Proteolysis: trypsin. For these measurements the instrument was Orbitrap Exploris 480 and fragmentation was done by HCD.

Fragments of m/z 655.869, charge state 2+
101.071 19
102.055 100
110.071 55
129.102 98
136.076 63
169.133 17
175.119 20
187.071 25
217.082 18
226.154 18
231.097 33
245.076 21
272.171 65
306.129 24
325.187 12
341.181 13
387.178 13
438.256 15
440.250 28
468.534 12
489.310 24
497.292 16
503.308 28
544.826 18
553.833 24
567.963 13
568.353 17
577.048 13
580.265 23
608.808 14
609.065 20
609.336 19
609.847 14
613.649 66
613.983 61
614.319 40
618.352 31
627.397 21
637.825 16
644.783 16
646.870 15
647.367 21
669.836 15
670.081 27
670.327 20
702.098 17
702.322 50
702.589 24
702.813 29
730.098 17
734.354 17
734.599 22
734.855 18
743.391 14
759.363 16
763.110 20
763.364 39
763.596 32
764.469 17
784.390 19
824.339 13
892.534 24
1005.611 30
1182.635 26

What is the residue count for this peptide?
12 amino acid residues.

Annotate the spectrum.
102.06 imm. E | 618.35 b11²⁺ | 1005.61 b9 | 440.25 b4 | 503.31 b9²⁺ | 1182.64 y11 | 187.07 y2-H2O | 892.53 b8 | 553.83 b10²⁺ | 306.13 y3 | 647.37 p-H2O²⁺ 13C | 101.07 imm. Q | 544.83 b10-H2O²⁺ | 226.15 b2 | 764.47 b7 | 438.26 b8-NH3²⁺ | 646.87 p-H2O²⁺ | 743.39 y7 | 609.85 b11-NH3²⁺ | 341.18 b3 | 325.19 internal-PVQ

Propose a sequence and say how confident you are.
KPDVKPVQITEG
Confidence in the match: 0.99

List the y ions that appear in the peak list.
y3, y7 and y11.

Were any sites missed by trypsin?
The peptide contains none.